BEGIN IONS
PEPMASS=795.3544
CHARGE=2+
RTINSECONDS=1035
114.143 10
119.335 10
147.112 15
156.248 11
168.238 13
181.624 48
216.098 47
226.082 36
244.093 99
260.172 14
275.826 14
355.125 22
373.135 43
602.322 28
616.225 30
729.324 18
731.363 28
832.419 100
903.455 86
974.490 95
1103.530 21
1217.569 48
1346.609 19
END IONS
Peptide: NEENEAATENNQVK, probability 0.99
Mods: none
Monoisotopic mass: 1588.6965 Da
Bonds covered: 9 of 13
Observed mass: 1588.694 Da
Peak identities: 832.419 y7+, 244.093 b2+, 974.490 y9+, 903.455 y8+, 1217.569 y11+, 216.098 a2+, 373.135 b3+, 226.082 b2-H2O+, 616.225 b5+, 602.322 y5+, 731.363 y6+, 355.125 b3-H2O+, 1103.530 y10+, 1346.609 y12+, 729.324 y13-H2O++, 147.112 y1+

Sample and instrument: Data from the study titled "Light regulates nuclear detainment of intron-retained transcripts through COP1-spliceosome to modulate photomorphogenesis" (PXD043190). Sample from Arabidopsis thaliana. Sample details: genotype: DCS3 overexpression (HA tag); treatment: immunoprecipitation bait DCS3 (HA tag). The digesting enzyme was trypsin. MS instrument: Orbitrap Fusion | fragmentation: HCD.